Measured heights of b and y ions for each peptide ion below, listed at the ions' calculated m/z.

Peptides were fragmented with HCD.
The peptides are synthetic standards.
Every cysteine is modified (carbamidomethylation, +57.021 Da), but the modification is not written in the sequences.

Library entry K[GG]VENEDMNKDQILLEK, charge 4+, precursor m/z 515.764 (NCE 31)
147.113	420	y1
251.665	80	y4^2
276.155	420	y2
293.153	20	b4^2
308.207	30	y5^2
342.214	380	b2
357.674	50	b5^2
389.239	759	y3
415.188	30	b6^2
471.256	370	b3
493.798	190	y8^2
502.324	999	y4
550.819	739	y9^2
585.299	470	b4
615.408	240	y5
616.339	789	y10^2
659.291	200	b10^2
673.853	979	y11^2
714.342	260	b5
723.320	240	b11^2
738.374	220	y12^2
779.862	60	b12^2
795.396	250	y13^2
829.369	160	b6
858.493	350	y7
859.917	30	y14^2
986.588	100	y8
1100.631	60	y9

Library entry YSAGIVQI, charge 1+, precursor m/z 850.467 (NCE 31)
132.102	20	y1
251.103	200	b2
260.160	390	y2
322.140	90	b3
359.229	260	y3
379.161	999	b4
492.245	659	b5
591.314	240	b6
719.372	90	b7

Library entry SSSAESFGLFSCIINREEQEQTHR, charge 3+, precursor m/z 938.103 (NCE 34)
175.071	113	b2
175.119	391	y1
262.103	51	b3
312.178	62	y2
333.140	62	b4
413.226	41	y3
462.183	41	b5
541.284	113	y4
549.215	21	b6
606.789	41	y9^2
663.811	41	y10^2
670.327	41	y5
720.353	72	y11^2
776.895	41	y12^2
798.385	113	y6
856.910	93	y13^2
900.426	330	y14^2
927.428	51	y7
973.961	618	y15^2
1030.503	216	y16^2
1056.470	62	y8
1059.013	999	y17^2
1132.547	587	y18^2
1176.063	896	y19^2
1240.585	350	y20^2
1276.103	113	y21^2
1319.596	113	b23^2

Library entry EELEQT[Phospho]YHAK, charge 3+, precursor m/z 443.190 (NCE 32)
147.113	839	y1
218.150	909	y2
259.092	320	b2
259.640	90	y4^2
355.209	999	y3
414.176	50	y6^2
518.272	759	y4
535.239	80	y8^2
699.286	70	y5
956.387	70	y7

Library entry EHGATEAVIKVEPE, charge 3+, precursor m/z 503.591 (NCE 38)
148.060	200	y1
245.113	999	y2
267.109	430	b2
313.132	20	b6^2
324.130	190	b3
348.651	20	b7^2
374.156	40	y3
395.167	190	b4
496.215	160	b5
568.309	30	b11^2
601.319	170	y5
625.258	320	b6
632.830	10	b12^2
696.295	440	b7
714.403	170	y6
795.363	210	b8
813.472	20	y7
908.447	90	b9

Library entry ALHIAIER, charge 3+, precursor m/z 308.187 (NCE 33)
175.119	999	y1
185.128	110	b2
304.162	619	y2
322.187	859	b3
369.716	200	y6^2
417.246	310	y3
435.271	230	b4
488.283	809	y4
506.309	40	b5
601.367	829	y5
738.426	50	y6

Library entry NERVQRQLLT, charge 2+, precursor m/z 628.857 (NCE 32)
120.066	120	y1
233.150	220	y2
244.093	100	b2
392.215	460	b6^2
400.194	160	b3
456.244	210	b7^2
474.292	40	y4
507.314	779	y8^2
512.786	300	b8^2
569.328	999	b9^2
571.836	80	y9^2
627.321	130	b5
630.393	90	y5
758.452	160	y6
783.422	80	b6
857.520	310	y7

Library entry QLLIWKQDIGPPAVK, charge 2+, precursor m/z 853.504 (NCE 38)
147.113	290	y1
242.150	899	b2
246.181	100	y2
317.218	50	y3
355.234	999	b3
414.271	230	y4
468.318	100	b4
511.324	749	y5
568.345	579	y6
681.429	270	y7
796.456	140	y8
924.515	130	y9
1052.610	240	y10
1238.689	230	y11
1351.773	80	y12

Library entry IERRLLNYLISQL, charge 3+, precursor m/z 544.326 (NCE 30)
132.102	230	y1
243.134	150	b2
260.160	30	y2
347.193	30	y3
448.277	50	b7^2
529.809	350	b8^2
573.361	20	y5
586.351	869	b9^2
616.872	30	y10^2
642.893	999	b10^2
686.409	599	b11^2
694.922	140	y11^2
750.438	639	b12^2

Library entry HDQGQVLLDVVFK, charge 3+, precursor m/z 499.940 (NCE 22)
147.113	30	y1
283.620	230	b5^2
294.181	80	y2
333.154	280	b6^2
360.718	100	y6^2
381.152	30	b3
389.696	210	b7^2
393.250	40	y3
417.260	200	y7^2
438.173	80	b4
446.238	30	b8^2
466.794	40	y8^2
492.318	60	y4
553.285	40	b10^2
566.232	779	b5
602.820	30	b11^2
607.345	490	y5
665.300	989	b6
720.429	999	y6
778.384	200	b7
833.513	639	y7
932.582	130	y8
1006.495	30	b9

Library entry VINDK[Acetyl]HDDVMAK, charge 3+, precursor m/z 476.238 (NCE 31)
147.113	290	y1
213.160	150	b2
218.150	350	y2
349.190	180	y3
408.189	70	y7^2
448.259	160	y4
490.228	20	b8^2
493.242	330	y8^2
550.756	230	y9^2
563.286	90	y5
607.777	999	y10^2
664.319	400	y11^2
678.313	220	y6
815.372	350	y7
979.448	80	b8
985.477	80	y8
1100.504	60	y9
1214.547	10	y10

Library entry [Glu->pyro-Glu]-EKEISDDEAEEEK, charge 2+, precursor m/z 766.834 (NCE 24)
147.113	90	y1
240.134	340	b2
276.155	230	y2
369.177	360	b3
405.198	160	y3
482.261	529	b4
534.241	80	y4
569.293	100	b5
605.278	160	y5
684.320	140	b6
734.320	160	y6
799.347	130	b7
849.347	200	y7
928.389	70	b8
964.374	320	y8
999.427	40	b9
1051.406	999	y9
1128.469	90	b10
1164.490	290	y10
1257.512	190	b11
1293.533	160	y11
1386.554	60	b12